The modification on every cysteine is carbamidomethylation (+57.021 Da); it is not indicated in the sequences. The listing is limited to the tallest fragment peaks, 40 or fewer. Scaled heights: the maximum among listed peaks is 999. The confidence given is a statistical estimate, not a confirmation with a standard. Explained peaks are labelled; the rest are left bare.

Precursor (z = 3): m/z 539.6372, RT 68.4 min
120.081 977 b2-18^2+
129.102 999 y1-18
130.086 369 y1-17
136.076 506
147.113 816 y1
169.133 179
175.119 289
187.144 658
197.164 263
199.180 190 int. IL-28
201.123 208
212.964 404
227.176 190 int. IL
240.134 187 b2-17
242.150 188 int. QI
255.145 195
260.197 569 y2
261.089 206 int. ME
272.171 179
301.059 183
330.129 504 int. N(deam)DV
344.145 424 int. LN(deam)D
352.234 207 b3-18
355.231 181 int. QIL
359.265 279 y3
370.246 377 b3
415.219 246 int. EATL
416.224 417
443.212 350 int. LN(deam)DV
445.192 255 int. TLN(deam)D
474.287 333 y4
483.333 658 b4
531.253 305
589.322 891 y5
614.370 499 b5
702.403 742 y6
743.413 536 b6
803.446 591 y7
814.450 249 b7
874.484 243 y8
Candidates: {"KQILMEATLN(deam)DVIK": 0.99}
Chemical formula: C71H125N17O23S | Theoretical neutral mass: 1615.8855 Da | Mass error: +2.6 ppm | Source protein: Uncharacterized protein (DPMN_135829, A0A9D4JC29) | Protein's organism: Dreissena polymorpha | Observed mass: 1615.890 Da

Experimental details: The origin of the sample is Dreissena polymorpha. The study looks for immune proteins of the zebra mussel Dreissena polymorpha by exposing pooled hemolymph ex vivo for 4 h to the protozoan Cryptosporidium parvum or to RNA poly I:C (a virus mimic), against unexposed controls. Hemocytes and plasma were analysed separately by label-free shotgun proteomics, with five replicates per condition and compartment. Protease: trypsin. Analysis was carried out on Q Exactive HF.